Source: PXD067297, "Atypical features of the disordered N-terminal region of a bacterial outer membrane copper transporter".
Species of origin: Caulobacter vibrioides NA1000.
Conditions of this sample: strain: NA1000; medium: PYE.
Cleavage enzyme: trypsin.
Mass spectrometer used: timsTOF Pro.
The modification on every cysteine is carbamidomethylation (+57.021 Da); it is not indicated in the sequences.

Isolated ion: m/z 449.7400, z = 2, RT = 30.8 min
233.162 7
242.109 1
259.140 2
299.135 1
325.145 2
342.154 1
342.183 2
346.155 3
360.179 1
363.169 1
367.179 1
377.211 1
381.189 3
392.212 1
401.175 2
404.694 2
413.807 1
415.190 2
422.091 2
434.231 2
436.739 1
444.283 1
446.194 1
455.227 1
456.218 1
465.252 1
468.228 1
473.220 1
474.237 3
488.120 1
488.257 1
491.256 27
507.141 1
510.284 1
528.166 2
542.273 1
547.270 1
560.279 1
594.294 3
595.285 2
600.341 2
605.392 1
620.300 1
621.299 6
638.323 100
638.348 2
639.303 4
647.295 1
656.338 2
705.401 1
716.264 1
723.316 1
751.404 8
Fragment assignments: 377.211 = y3, 434.231 = y4, 491.256 = y5, 638.323 = y6, 751.404 = y7, 465.252 = b4, 259.140 = y2-NH3, 360.179 = y3-NH3, 474.237 = y5-NH3, 621.299 = y6-NH3, 233.162 = a2
Assignment: FIFGGTTR
P(correct): 99%
PTMs: none; Molecular formula: C42H63N11O11; Monoisotopic mass: 897.4709 Da; Precursor error: -6.0 ppm; Explained intensity: 71%; Bond coverage: 5 of 7; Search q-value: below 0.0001; Protein: Universal stress protein family (CCNA_01519, A0A0H3C898); Measured neutral mass: 897.465 Da; Specificity: one end was not made by the enzyme; Order taken from the database: T6-R8